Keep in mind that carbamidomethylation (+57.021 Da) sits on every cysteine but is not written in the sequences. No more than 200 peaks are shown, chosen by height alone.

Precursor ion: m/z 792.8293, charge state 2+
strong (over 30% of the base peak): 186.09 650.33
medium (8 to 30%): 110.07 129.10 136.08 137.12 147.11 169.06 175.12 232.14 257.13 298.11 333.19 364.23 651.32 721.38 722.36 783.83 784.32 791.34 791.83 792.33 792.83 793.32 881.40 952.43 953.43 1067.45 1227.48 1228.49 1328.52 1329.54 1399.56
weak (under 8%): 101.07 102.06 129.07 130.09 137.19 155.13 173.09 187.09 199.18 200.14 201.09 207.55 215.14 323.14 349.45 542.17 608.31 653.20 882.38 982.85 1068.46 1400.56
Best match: GQATCDACAPGYTGR 99%
Molecular formula: C62H97N21O24S2
Error: -1.0 ppm
Backbone bonds with an ion: 11 of 14
Protein match: Basement membrane-specific heparan sulfate proteoglycan core protein (HSPG2, P98160)
Location: 835-849
Species: Homo sapiens
Observed mass: 1583.644 Da
Order not shown by the fragments: G1-Q2, P10-Y12
What each peak is: 175.12 y1; 232.14 y2; 333.19 y3; 650.33 y6; 721.38 y7; 881.40 y8; 952.43 y9; 1067.45 y10; 1227.48 y11; 1328.52 y12; 1399.56 y13; 186.09 b2; 257.13 b3; 169.06 b2-17; 783.83 p-18^2; 784.32 p-17^2; 792.83 p^2; 173.09 internal-AT; 101.07 immonium Q; 136.08 immonium Y; 187.09 b2+i; 1068.46 y10+i; 1228.49 y11+i; 1400.56 y13+i

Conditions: Sample origin: Homo sapiens. Sample details: material: prostate tissue (FFPE); method: Super-SILAC spike-in, Q Exactive; extract: whole cell protein extract, FASP, SAX fractionated. Precursor fragmentation: HCD.